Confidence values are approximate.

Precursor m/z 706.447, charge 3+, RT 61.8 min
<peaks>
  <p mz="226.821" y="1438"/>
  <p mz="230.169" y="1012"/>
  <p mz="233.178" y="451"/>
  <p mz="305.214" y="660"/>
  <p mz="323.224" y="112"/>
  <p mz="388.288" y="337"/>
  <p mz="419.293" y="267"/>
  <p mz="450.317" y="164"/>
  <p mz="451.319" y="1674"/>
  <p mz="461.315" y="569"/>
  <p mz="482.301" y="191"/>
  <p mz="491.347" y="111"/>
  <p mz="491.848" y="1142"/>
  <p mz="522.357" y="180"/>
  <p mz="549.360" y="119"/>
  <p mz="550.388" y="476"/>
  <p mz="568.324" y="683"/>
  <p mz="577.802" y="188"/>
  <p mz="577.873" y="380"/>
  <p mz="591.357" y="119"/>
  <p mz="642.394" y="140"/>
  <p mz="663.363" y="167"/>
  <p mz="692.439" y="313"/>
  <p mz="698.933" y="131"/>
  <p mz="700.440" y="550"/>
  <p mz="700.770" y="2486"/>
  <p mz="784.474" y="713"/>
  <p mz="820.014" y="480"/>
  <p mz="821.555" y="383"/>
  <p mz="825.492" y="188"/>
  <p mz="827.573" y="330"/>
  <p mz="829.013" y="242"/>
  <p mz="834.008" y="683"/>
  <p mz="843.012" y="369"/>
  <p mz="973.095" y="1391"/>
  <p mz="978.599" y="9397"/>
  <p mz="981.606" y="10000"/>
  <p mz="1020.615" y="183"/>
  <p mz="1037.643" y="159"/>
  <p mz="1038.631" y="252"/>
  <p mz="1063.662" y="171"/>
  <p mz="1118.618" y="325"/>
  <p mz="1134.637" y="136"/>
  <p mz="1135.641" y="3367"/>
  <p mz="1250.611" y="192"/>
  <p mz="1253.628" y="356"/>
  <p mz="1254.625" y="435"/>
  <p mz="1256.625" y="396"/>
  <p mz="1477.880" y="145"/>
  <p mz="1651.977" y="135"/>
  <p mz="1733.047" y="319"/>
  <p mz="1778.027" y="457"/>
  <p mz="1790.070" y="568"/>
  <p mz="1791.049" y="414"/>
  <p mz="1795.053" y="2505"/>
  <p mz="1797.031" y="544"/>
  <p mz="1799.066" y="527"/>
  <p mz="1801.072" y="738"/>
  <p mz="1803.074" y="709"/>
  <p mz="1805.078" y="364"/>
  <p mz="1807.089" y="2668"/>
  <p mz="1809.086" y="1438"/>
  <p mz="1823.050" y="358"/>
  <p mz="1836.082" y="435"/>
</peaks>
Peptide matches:
* [TMTpro]-RFLLEGDK[TMTpro]VK[TMTpro]: 0.99
Modified residues: a TMTpro tag on the N-terminus, a TMTpro tag on K8 and a TMTpro tag on K10; Elemental formula: C79[13C]21H168N18[15N]6O24; Theoretical neutral mass: 2116.3190 Da; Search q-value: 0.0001; Source protein: Translation initiation factor IF-3 (infC, Q6MMK9); Measured neutral mass: 2116.319 Da
Peak annotations: y1 = 451.319; y2 = 550.388; y3++ = 491.848; y4++ = 549.360; y5++ = 577.873; y6++ = 642.394; y7++ = 698.933; y9++ = 829.013; b1 = 461.315; b5++ = 482.301; b6 = 1020.615; b7 = 1135.641; b7++ = 568.324; b8++ = 784.474; b9++ = 834.008; b2-NH3 = 591.357; b7-NH3 = 1118.618; b9-NH3++ = 825.492; prec-H2O+++ = 700.440; prec-NH3+++ = 700.770; whole tag = 305.214

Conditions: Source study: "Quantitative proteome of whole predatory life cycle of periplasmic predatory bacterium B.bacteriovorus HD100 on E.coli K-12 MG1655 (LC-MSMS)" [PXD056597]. The sample is from Bdellovibrio bacteriovorus HD100. The sample: strain: HD100 and K-12 MG1655; material: cell pellet; genotype: wild type; medium: Ca/HEPES buffer. Cleaved with trypsin. The measurements were made on Orbitrap Fusion Lumos.